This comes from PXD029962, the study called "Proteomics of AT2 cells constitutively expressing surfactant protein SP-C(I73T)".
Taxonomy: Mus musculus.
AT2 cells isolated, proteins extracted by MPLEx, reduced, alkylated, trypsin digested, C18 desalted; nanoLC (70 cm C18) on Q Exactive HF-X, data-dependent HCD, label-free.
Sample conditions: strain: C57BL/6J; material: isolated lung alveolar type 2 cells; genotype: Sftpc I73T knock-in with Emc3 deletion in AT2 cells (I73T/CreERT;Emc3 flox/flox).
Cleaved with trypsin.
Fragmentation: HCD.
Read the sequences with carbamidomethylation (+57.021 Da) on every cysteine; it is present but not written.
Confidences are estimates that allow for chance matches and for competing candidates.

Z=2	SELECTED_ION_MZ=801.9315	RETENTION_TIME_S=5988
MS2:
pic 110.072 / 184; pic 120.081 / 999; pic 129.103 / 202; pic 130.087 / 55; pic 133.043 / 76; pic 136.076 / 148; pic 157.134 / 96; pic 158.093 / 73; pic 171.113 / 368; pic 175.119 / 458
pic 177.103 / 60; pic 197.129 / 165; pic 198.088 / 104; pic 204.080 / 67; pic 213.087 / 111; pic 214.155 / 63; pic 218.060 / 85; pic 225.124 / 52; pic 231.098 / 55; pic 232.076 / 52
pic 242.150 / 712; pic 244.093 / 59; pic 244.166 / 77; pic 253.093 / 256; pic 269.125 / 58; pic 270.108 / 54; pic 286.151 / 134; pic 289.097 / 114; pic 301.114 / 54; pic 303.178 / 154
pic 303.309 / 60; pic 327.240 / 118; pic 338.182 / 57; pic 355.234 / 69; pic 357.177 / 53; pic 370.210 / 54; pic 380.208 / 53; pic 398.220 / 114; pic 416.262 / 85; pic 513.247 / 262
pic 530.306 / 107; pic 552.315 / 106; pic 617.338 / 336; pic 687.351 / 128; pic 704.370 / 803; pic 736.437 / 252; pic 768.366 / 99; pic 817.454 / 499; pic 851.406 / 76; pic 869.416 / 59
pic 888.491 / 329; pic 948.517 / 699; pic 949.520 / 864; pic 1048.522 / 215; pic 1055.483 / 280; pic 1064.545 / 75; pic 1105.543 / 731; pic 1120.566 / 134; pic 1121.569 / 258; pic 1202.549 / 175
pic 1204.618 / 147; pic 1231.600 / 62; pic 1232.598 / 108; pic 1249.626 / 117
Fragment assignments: 136.076 (Y immonium) | 158.093 (y1-NH3) | 171.113 (b2) | 175.119 (y1) | 214.155 (a3) | 242.150 (b3) | 270.108 (int. GDP) | 301.114 (int. QGD) | 327.240 (a4) | 338.182 (y2) | 355.234 (b4) | 370.210 (int. GALQ) | 552.315 (y4) | 736.437 (y6) | 948.517 (y8) | 1120.566 (y10) | 1231.600 (y11-NH3)
Best candidate: LGALQGDPDALTLYR - 0.99
Modifications: none
Molecular formula: C71H115N19O23
Calculated mass: 1601.8413 Da
Species: Mus musculus
Residues whose order the peaks leave open: L1-G2, G6-D7, P8-D9, A10-L11, T12-L13